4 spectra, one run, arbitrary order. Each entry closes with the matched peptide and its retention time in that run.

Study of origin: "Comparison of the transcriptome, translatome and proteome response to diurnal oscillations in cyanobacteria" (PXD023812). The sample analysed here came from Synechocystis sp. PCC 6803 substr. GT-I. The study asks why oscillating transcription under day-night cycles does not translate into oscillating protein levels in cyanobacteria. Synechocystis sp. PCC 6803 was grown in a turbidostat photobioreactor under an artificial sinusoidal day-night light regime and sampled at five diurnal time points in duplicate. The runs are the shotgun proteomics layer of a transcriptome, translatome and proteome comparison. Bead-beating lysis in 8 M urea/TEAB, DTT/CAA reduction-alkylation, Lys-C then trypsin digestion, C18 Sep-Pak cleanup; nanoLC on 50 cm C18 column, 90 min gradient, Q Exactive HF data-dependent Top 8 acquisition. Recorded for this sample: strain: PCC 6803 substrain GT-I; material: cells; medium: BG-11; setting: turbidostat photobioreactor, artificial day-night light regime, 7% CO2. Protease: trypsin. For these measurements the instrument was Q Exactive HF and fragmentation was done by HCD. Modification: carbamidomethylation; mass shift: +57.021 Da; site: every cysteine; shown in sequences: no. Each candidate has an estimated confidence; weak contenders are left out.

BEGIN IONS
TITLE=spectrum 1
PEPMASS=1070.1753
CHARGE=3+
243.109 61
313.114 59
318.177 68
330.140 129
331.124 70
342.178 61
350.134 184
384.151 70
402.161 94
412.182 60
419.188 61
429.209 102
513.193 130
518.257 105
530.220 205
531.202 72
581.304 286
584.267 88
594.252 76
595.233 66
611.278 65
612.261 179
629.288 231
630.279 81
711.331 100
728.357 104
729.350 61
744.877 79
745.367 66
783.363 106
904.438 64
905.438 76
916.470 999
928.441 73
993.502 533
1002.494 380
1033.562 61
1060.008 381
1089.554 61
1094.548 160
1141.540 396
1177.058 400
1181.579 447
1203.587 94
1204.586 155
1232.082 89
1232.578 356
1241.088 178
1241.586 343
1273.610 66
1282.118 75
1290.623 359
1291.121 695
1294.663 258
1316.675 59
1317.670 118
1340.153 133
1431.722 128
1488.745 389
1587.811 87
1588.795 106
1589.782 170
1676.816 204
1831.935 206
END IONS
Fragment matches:
581.304 y5
783.363 y7 +SD
993.502 y9 +PI
1094.548 y10 +T
1181.579 y11 +S
1294.663 y12 +L
1431.722 y13 +H
1488.745 y14 +G
744.877 y14 2+
1587.811 y15 +V
1831.935 y17 +PF
916.470 y17 2+
1002.494 y19 2+ +GD
1060.008 y20 2+ +N(deam)
1141.540 y21 2+ +Y
1177.058 y22 2+ +A
1241.088 y23 2+ +Q
1290.623 y24 2+ +V
1340.153 y25 2+ +V
402.161 b4
530.220 b5 +Q
629.288 b6 +V
728.357 b7 +V
1232.082 y23-H2O 2+
1232.578 y23-NH3 2+
1282.118 y24-NH3 2+
384.151 b4-H2O
513.193 b5-NH3
611.278 b6-H2O
612.261 b6-NH3
711.331 b7-NH3
1204.586 b23-H2O 2+
243.109 internal NQ
313.114 internal ESN-H2O
330.140 internal SNQ
331.124 internal ESN
342.178 internal NQV
350.134 internal AYN(deam)
429.209 internal SNQV
1241.586 y23 2+ 13C
1291.121 y24 2+ 13C
Peptide: AESNQVVQAYN(deam)GDPFVGHLSTPISDSAFTR (99%)
Elution time: 52.8 minutes

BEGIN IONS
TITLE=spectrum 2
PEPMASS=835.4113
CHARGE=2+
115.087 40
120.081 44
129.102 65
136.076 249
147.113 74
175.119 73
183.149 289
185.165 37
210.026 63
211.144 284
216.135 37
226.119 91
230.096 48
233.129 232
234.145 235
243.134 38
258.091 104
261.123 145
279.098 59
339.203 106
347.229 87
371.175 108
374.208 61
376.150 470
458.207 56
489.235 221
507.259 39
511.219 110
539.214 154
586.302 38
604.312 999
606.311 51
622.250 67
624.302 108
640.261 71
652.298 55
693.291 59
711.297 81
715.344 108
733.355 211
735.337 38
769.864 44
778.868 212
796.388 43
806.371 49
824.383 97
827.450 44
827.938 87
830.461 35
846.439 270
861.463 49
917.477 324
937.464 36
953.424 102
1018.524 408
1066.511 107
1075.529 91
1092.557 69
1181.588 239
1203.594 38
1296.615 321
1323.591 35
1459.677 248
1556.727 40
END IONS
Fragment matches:
147.113 y1 +K
234.145 y2 +S
347.229 y3 +I
507.259 y4 +C
604.312 y5 +P
733.355 y6 +E
846.439 y7 +L
917.477 y8 +A
1018.524 y9 +T
1181.588 y10 +Y
1296.615 y11 +D
1459.677 y12 +Y
1556.727 y13 +P
778.868 y13 2+
211.144 b2 +LP
374.208 b3 +Y
489.235 b4 +D
652.298 b5 +Y
824.383 b7 +TA
937.464 b8 +L
1066.511 b9 +E
1323.591 b11 +PC
129.102 y1-H2O
216.135 y2-H2O
586.302 y5-H2O
715.344 y6-H2O
769.864 y13-H2O 2+
735.337 b6-H2O
806.371 b7-H2O
183.149 a2
624.302 a5
796.388 a7
230.096 internal PC-CO
233.129 internal PY-CO
243.134 internal LE
258.091 internal PC
261.123 internal PY
279.098 internal YD
371.175 internal PCI
376.150 internal PYD
458.207 internal PCIS
539.214 internal PYDY
640.261 internal PYDYT
711.297 internal PYDYTA
136.076 imm. Y
Peptide: LPYDYTALEPCISK (99%)
Elution time: 48.9 minutes

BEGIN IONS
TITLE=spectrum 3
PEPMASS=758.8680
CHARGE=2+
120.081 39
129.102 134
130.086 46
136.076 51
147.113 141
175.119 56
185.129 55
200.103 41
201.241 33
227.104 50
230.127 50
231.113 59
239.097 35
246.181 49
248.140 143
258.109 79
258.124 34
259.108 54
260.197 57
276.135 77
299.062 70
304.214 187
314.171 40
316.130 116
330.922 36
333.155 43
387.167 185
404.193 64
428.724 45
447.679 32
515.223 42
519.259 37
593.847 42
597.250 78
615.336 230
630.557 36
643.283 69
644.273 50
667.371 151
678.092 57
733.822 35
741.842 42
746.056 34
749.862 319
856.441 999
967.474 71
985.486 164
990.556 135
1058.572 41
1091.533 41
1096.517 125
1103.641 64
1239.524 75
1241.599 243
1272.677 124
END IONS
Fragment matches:
147.113 y1 +K
260.197 y2 +I
615.336 y5 +PEE
856.441 y8 +PGS
428.724 y8 2+
985.486 y9 +E
1241.599 y12 +GAQ
276.135 b2 +QF
333.155 b3 +G
404.193 b4 +A
129.102 y1-H2O
130.086 y1-NH3
967.474 y9-H2O
1096.517 y10-NH3
258.124 b2-H2O
259.108 b2-NH3
316.130 b3-NH3
387.167 b4-NH3
515.223 b5-NH3
643.283 b6-H2O
644.273 b6-NH3
1239.524 b12-H2O
248.140 a2
749.862 prec-H2O 2+
200.103 internal AQ
227.104 internal EP
258.109 internal QE
597.250 internal PGSPEE
120.081 imm. F
Peptide: QFGAQEPGSPEEIK (99%)
Elution time: 31.0 minutes

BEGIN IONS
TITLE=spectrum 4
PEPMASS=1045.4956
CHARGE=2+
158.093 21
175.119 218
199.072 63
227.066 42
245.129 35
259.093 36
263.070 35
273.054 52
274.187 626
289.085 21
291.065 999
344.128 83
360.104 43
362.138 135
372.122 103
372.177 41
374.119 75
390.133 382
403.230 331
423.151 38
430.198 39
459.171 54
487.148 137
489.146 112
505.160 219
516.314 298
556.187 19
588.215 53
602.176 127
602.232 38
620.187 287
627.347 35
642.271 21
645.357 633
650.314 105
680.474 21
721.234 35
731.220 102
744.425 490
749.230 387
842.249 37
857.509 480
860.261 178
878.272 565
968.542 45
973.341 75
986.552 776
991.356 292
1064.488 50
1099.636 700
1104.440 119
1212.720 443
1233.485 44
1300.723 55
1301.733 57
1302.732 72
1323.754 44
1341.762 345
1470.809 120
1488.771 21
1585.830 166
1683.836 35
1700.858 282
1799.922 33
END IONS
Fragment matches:
175.119 y1 +R
274.187 y2 +V
403.230 y3 +E
516.314 y4 +L
645.357 y5 +E
744.425 y6 +V
857.509 y7 +L
986.552 y8 +E
1099.636 y9 +L
1212.720 y10 +L
1341.762 y11 +E
1470.809 y12 +E
1585.830 y13 +D
1700.858 y14 +D
1799.922 y15 +V
291.065 b2 +(fo)-DM(ox)
390.133 b3 +V
505.160 b4 +D
620.187 b5 +D
749.230 b6 +E
878.272 b7 +E
991.356 b8 +L
1104.440 b9 +L
1233.485 b10 +E
158.093 y1-NH3
627.347 y5-H2O
968.542 y8-H2O
1323.754 y11-H2O
1683.836 y14-NH3
227.066 b2-CH4SO
273.054 b2-H2O
372.122 b3-H2O
487.148 b4-H2O
556.187 b5-CH4SO
602.176 b5-H2O
731.220 b6-H2O
860.261 b7-H2O
973.341 b8-H2O
263.070 a2
362.138 a3
721.234 a6
259.093 internal EE
360.104 internal DDE
372.177 internal EEL
374.119 internal DEE
459.171 internal VDDE
489.146 internal DDEE
Peptide: (fo)-DM(ox)VDDEELLELVELEVR (85%); none of these (15%)
Elution time: 82.8 minutes